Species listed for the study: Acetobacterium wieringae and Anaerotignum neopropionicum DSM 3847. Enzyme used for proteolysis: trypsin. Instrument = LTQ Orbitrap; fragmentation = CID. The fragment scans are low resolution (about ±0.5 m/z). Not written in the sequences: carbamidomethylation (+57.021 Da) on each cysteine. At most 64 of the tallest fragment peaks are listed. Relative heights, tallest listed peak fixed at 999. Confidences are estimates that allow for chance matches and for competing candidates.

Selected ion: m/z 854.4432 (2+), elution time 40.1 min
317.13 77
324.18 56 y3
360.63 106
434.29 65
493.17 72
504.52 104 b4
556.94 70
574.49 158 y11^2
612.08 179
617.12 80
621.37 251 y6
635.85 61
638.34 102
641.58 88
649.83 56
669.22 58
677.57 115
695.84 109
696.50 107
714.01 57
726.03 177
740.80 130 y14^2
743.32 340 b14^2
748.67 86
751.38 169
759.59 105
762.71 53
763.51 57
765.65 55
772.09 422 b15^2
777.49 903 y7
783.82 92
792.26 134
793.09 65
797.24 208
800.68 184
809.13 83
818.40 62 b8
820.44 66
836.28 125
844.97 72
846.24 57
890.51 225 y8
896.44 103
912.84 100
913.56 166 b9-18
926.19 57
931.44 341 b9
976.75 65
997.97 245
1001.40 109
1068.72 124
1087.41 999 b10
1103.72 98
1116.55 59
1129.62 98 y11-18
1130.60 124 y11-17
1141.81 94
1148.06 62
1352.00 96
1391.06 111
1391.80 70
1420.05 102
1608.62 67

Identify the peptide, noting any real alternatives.
NLEFGGSLIRPEATGF
Posterior probability: 0.99
Not ruled out: nothing close

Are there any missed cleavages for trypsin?
No missed cleavages.

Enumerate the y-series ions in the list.
y3, y6, y7, y8, y11 and y14.

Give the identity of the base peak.
m/z 1087.41 is labelled b10, which refers to the first 10 residues (NLEFGGSLIR), charge 1+.